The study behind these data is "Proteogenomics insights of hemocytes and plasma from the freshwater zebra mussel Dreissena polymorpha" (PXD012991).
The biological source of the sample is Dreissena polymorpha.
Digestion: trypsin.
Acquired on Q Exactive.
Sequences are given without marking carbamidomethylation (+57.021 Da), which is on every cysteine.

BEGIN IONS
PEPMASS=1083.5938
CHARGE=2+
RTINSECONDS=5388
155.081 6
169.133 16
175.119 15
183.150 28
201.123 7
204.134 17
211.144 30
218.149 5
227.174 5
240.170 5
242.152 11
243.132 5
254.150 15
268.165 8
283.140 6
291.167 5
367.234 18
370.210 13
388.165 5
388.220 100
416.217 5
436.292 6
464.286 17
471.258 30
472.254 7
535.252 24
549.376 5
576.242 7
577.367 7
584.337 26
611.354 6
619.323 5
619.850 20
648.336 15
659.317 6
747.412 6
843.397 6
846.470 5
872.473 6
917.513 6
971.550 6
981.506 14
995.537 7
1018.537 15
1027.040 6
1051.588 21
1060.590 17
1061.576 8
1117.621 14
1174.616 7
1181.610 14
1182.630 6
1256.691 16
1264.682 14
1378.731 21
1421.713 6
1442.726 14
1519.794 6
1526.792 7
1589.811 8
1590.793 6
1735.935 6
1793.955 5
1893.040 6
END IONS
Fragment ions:
ion	m/z
y2+	204.134
y3+	291.167
y4+	388.220
y5+	535.252
y6+	648.336
y7+	747.412
y9+	981.506
y11+	1181.610
y13+	1442.726
y14+	1589.811
y19++	1027.040
b2+	211.144
b4+	367.234
b5+	464.286
b6+	577.367
b12+	1256.691
y4-H2O+	370.210
y5-CH4SO+	471.258
y6-CH4SO+	584.337
y8-CH4SO+	846.470
y9-CH4SO+	917.513
y11-CH4SO+	1117.621
y13-CH4SO+	1378.731
y16-CH4SO+	1735.935
y19-NH3++	1018.537
a2+	183.150
a5+	436.292
a6+	549.376
precursor-CH4SO++	1051.588
int. GP	155.081
int. VT	201.123
int. PVG	254.150
int. GPI	268.165
int. PIFN	472.254
int. PVGPIF	611.354
int. PIFNF	619.323
Best hit: IPVGPIFNFVTAYVIM[Oxidation]PSGK (good)
Modifications: oxidation on M16
Formula: C104H160N22O26S
Matched intensity: 71%
Bond coverage: 15 of 19
Protein match: Uncharacterized protein (DPMN_118122, A0A9D4JN80)
Residues: 2990-3009
Protein's organism: Dreissena polymorpha
Precursor neutral mass: 2165.173 Da
Residues the ladder does not order: V3-G4, N8-F9, V10-T11, G19-K20